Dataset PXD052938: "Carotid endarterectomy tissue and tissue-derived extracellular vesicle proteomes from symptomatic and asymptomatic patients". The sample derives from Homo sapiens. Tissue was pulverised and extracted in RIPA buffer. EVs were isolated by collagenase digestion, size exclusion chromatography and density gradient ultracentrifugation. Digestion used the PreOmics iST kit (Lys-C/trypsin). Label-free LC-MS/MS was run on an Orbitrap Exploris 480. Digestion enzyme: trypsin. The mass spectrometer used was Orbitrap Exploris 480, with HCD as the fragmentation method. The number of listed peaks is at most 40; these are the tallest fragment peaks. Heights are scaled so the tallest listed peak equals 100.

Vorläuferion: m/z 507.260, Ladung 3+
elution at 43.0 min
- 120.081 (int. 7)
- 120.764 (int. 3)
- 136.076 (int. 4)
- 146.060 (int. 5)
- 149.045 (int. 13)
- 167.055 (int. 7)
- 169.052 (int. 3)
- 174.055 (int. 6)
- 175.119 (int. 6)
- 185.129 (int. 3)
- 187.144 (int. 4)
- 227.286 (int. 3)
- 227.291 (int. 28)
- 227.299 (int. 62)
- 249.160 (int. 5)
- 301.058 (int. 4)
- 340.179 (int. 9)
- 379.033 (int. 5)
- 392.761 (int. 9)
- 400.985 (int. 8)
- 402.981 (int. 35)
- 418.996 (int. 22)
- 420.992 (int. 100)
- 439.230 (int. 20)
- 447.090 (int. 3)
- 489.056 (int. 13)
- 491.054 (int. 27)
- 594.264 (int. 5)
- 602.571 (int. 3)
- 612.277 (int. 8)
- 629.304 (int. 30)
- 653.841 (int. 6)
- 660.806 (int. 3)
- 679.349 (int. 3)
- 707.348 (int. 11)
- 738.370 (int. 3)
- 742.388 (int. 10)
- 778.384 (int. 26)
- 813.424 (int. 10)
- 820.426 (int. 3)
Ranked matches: {"NLHGDGIALW[+3.9949]YTR": "highly likely"}
Mods: oxidation to kynurenine on W10 | Share of listed intensity explained: 25% | Source protein: Vesicular integral-membrane protein VIP36 (LMAN2, Q12907) | Residues: 127-139 | Observed mass: 1518.758 Da | Stretches of unproven order: N1-G6, Y11-T12
Annotated peaks: 175.12 [y1], 439.23 [y3], 629.30 [y4], 742.39 [y5], 813.42 [y6], 594.26 [b6], 707.35 [b7], 778.38 [b8], 612.28 [y4-NH3], 679.35 [a7], 136.08 [Y immonium]